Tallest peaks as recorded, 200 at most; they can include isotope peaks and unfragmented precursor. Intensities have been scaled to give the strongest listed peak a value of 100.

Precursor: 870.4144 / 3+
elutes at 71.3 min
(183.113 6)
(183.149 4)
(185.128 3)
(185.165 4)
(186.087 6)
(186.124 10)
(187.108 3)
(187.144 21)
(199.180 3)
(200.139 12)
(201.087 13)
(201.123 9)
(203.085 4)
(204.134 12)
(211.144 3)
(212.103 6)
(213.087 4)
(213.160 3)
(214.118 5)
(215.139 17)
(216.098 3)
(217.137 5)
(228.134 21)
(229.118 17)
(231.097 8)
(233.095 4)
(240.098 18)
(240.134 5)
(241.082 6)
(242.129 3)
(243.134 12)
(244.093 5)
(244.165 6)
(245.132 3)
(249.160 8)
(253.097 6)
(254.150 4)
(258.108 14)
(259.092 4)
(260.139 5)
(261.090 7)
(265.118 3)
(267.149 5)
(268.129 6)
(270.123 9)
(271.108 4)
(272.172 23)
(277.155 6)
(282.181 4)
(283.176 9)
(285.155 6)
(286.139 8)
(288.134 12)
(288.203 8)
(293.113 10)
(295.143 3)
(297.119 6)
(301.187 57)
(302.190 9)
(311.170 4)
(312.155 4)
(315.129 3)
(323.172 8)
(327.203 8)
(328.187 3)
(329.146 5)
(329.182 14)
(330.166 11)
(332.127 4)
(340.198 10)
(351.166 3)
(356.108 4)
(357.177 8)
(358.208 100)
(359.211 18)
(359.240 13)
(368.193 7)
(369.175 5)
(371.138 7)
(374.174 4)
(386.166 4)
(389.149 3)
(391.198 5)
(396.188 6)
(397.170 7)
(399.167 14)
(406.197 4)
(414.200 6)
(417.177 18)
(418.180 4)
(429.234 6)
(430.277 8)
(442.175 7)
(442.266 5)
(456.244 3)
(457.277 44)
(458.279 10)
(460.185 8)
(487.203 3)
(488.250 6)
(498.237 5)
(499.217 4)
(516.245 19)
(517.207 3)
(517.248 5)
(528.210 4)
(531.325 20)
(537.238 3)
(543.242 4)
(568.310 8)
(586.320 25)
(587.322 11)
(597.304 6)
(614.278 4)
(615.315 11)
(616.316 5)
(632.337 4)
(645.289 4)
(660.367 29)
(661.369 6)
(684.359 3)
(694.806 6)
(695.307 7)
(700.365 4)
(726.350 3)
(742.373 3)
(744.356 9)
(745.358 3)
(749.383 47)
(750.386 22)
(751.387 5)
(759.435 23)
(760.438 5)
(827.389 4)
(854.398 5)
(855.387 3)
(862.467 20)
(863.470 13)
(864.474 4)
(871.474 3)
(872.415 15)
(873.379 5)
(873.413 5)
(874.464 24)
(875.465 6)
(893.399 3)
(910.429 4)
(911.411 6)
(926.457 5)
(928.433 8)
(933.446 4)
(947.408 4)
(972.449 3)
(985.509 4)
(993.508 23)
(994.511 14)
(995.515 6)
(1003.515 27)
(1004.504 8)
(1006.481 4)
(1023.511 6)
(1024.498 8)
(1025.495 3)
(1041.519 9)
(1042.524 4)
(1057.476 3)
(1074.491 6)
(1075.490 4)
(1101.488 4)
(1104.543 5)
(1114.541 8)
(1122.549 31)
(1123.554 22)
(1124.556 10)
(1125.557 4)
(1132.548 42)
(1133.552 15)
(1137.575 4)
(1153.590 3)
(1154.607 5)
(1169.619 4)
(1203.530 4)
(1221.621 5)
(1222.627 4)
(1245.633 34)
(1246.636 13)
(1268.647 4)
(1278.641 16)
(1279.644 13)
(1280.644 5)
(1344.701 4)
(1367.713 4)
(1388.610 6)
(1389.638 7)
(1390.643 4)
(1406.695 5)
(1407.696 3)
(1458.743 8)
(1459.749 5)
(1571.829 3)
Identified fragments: y2 at 204.134 | y3 at 301.187 | y4 at 358.208 | y5 at 457.277 | y6 at 586.320 | y7 at 749.383 | y8 at 862.467 | y9 at 993.508 | y10 at 1122.549 | y11 at 1221.621 | y12 at 1278.641 | y13 at 1406.695 | y17^2 at 933.446 | b2 at 288.134 | b3 at 417.177 | b4 at 516.245 | b5 at 615.315 | b6 at 744.356 | b7 at 872.415 | b9 at 1074.491 | b10 at 1203.530 | b12 at 1388.610 | y2-H2O at 186.124 | y2-NH3 at 187.108 | y3-H2O at 283.176 | y4-H2O at 340.198 | y6-H2O at 568.310 | y9-H2O^2 at 488.250 | y10-H2O at 1104.543 | b2-H2O at 270.123 | b3-H2O at 399.167 | b4-H2O at 498.237 | b5-H2O at 597.304 | b6-H2O at 726.350 | b7-H2O at 854.398 | b7-NH3 at 855.387 | a2 at 260.139 | a5 at 587.322 | int QG at 186.087 | int AE at 201.087 | int EV-CO at 201.123 | int MA at 203.085 | int GPG at 212.103 | int TE-H2O at 213.087 | int ML-CO at 217.137 | int EV at 229.118 | int TE at 231.097 | int EM-CO at 233.095 | int EQ-H2O at 240.098 | int ML at 245.132 | int LY-CO at 249.160 | int VGP at 254.150 | int EQ at 258.108 | int EM at 261.090 | int YE-CO at 265.118 | int GVE-H2O at 268.129 | int LY at 277.155 | int QGV at 285.155 | int GVE at 286.139 | int YE at 293.113 | int EQG-H2O at 297.119 | int VGPG at 311.170 | int TEV-H2O at 312.155 | int EQG at 315.129 | int EVV at 328.187 | int AEQ at 329.146 | int TEV at 330.166 | int MAE at 332.127 | int VEQ at 357.177 | int EQM-H2O at 371.138 | int EML at 374.174 | int AEQG at 386.166 | int EQM at 389.149 | int LYE at 406.197 | int EQGV at 414.200 | int TEVV at 429.234 | int VVEQ at 456.244 | int EQMA at 460.185 | int EMLY at 537.238 | y3 13C at 302.190 | y4 13C at 359.211 | b3 13C at 418.180 | y5 13C at 458.279 | b4 13C at 517.248 | b5 13C at 616.316 | b6 13C at 745.358 | y7 13C at 750.386 | y7 13C2 at 751.387 | y8 13C at 863.470 | y8 13C2 at 864.474 | b7 13C at 873.413 | y9 13C at 994.511 | y9 13C2 at 995.515 | b9 13C at 1075.490 | y10 13C at 1123.554 | y10 13C2 at 1124.556 | y10 13C3 at 1125.557 | y11 13C at 1222.627 | y12 13C at 1279.644 | y12 13C2 at 1280.644 | y13 13C at 1407.696
Candidate: WTEVVEQMAEQGVEMLYEVGPGK, probability 0.99
Modified residues: none | Monoisotopic mass: 2608.2189 Da | Mass error: +0.9 ppm | Cleavages seen: 19 of 22 | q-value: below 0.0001 | Species: Aliivibrio salmonicida | Measured neutral mass: 2608.221 Da

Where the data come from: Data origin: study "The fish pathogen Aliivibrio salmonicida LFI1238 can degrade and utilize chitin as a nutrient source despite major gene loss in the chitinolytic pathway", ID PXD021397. This one is from Aliivibrio salmonicida LFI1238. Sample conditions: strain: LFI1238; medium: minimal medium with 1% beta-chitin as sole carbon source; time: mid-exponential phase. The digest was prepared with trypsin. Peptides were fragmented with HCD and the spectra were recorded on Q Exactive.